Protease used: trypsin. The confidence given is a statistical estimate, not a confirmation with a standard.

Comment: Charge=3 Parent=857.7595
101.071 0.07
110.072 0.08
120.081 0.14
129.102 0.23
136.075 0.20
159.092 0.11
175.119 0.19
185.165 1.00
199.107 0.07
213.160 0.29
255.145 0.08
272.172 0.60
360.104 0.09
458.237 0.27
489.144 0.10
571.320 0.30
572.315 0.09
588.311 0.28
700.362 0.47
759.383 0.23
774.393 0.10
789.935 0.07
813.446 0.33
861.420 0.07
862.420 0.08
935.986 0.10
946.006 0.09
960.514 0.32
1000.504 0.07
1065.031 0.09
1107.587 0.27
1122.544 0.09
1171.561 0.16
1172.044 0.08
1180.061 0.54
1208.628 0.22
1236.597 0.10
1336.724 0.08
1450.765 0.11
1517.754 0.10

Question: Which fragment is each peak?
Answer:
- 175.119: y1
- 272.172: y2
- 458.237: y4
- 571.320: y5
- 700.362: y6
- 813.446: y7
- 960.514: y8
- 1107.587: y9
- 1208.628: y10
- 1336.724: y11
- 1450.765: y12
- 789.935: y13++
- 935.986: y15++
- 1000.504: y16++
- 1065.031: y17++
- 1122.544: y18++
- 1180.061: y19++
- 1236.597: y20++
- 213.160: b2
- 255.145: y2-NH3
- 185.165: a2
- 360.104: DDE internal
- 489.144: DDEE internal
- 120.081: imm F
- 136.075: imm Y

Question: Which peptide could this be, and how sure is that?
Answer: VIDDEEYEKNKTFFIEIGEPR, 99%

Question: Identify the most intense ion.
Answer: For m/z 185.165, the assignment is a2: the first 2 residues (VI), charge 1+, minus CO.